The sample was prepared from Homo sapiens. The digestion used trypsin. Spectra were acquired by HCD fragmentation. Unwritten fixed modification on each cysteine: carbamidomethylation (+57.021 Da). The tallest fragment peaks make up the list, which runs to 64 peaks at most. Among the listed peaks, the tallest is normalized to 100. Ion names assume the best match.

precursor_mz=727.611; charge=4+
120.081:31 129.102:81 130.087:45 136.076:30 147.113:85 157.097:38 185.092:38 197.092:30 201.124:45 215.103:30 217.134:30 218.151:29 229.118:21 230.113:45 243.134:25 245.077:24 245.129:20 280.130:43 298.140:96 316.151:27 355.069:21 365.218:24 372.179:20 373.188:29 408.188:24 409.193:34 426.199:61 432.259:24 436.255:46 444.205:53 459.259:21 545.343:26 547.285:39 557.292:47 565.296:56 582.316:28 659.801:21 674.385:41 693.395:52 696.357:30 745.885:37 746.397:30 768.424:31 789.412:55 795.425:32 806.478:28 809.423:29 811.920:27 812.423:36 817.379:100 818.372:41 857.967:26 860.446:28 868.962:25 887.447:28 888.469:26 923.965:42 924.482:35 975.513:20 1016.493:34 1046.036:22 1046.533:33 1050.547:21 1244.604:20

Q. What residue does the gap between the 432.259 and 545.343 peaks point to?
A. A gap of 113.084 fits leucine or isoleucine (L/I), residue mass 113.084.

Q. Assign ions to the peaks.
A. 817.379 is b7 | 147.113 is y1 | 129.102 is y1-H2O | 789.412 is y6 | 130.087 is y1-NH3 | 923.965 is y16++ | 674.385 is y5 | 157.097 is a2 | 185.092 is b2 | 745.885 is y13++ | 409.193 is b7++ | 1046.533 is y18++ isotope | 795.425 is y14++ | 120.081 is F immonium | 696.357 is y12++ | 373.188 is internal PFQ | 545.343 is y4 | 888.469 is y7 | 432.259 is y3 | 1046.036 is y18++ | 659.801 is b11++ | 975.513 is y8

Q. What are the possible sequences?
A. PSEM(+15.99)KLDPFQEVVLESSSVDELREK [99%]

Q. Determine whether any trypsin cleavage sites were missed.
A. Number missed: 2, directly after K5 and R23.

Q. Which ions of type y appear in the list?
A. y1, y3, y4, y5, y6, y7, y8, y12, y13, y14, y16 and y18.

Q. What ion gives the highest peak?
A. m/z 817.379 = b7; the first 7 residues (PSEMKLD), charge 1+.

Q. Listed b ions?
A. b2, b7 and b11.